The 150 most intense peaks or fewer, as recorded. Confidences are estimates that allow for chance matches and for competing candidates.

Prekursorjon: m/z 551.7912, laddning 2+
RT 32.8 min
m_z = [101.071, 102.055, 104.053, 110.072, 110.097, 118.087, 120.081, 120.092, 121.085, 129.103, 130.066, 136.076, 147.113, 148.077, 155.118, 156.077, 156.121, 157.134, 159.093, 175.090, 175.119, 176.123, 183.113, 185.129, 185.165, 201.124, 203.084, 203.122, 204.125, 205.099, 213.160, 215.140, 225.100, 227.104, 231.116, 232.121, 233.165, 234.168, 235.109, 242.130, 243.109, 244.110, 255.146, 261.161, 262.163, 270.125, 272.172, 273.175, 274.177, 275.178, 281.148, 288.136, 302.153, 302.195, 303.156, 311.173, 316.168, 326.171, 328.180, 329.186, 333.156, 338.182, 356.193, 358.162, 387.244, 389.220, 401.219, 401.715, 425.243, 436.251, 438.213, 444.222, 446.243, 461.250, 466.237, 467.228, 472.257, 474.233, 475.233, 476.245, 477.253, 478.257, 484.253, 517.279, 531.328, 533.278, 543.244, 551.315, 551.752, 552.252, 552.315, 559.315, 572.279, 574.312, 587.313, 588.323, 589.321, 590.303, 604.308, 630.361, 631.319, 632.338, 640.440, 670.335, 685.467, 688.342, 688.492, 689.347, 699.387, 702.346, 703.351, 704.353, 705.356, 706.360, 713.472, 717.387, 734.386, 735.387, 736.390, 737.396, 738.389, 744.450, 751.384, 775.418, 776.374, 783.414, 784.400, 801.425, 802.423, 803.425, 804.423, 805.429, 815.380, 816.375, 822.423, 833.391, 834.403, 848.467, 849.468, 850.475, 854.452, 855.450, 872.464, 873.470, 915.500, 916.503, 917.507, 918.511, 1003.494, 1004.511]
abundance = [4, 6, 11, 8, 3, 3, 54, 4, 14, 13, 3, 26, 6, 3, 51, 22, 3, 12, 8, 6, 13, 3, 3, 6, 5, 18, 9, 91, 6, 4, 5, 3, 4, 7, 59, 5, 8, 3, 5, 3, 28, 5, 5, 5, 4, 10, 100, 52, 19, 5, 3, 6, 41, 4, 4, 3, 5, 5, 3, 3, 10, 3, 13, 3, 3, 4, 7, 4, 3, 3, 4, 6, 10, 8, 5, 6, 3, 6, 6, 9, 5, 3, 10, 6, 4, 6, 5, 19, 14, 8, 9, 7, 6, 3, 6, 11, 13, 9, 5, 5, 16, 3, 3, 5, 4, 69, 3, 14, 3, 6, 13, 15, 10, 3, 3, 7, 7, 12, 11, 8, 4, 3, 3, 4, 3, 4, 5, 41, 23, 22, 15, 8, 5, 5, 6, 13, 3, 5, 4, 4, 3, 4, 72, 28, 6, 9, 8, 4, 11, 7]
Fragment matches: 101.071 Q immonium, 104.053 M immonium, 110.072 H immonium, 120.081 F immonium, 121.085 F immonium iso1, 156.077 y1, 157.134 internal AL-CO, 175.090 internal MA-CO, 183.113 internal LS-H2O, 185.129 internal AL, 201.124 internal LS, 203.084 internal MA, 203.122 a2, 204.125 a2 iso1, 205.099 internal GF, 225.100 y2-H2O, 231.116 b2, 232.121 b2 iso1, 243.109 y2, 244.110 y2 iso1, 302.153 b3, 303.156 b3 iso1, 316.168 internal MAL, 333.156 internal GFQ, 338.182 y3-H2O, 356.193 y3, 389.220 internal FQL, 401.219 y7++, 446.243 internal LGFQ, 466.237 y4-H2O, 467.228 y4-NH3, 472.257 b5, 484.253 y4, 631.319 y5, 670.335 y6-H2O, 688.342 y6, 689.347 y6 iso1, 783.414 y7-H2O, 784.400 y7-NH3, 801.425 y7, 802.423 y7 iso1, 803.425 y7 iso2, 804.423 y7 iso3, 854.452 y8-H2O, 855.450 y8-H2O iso1, 872.464 y8, 873.470 y8 iso1
Ranked matches:
1. VMALGFQLSH 0.99
PTMs: none
Molecular formula: C50H79N13O13S
Error: +3.4 ppm
Cleavages seen: 8 of 9
Protein match: Fructose-1,6-bisphosphate aldolase/phosphatase (fbp, Q6M0F4)
Location: 292-301
Organism: Methanococcus maripaludis
Specificity: one end was not made by the enzyme
Residues the ladder does not order: V1-M2

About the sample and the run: Species listed for the study: Nitratidesulfovibrio vulgaris str. Hildenborough and Methanococcus maripaludis S2. Recorded for this sample: treatment: monoculture; material: whole cells; medium: CCMA medium, anaerobic, 37 °C; time: stationary phase. Cleaved with trypsin. Fragmentation by HCD; spectra measured on Orbitrap Exploris 480.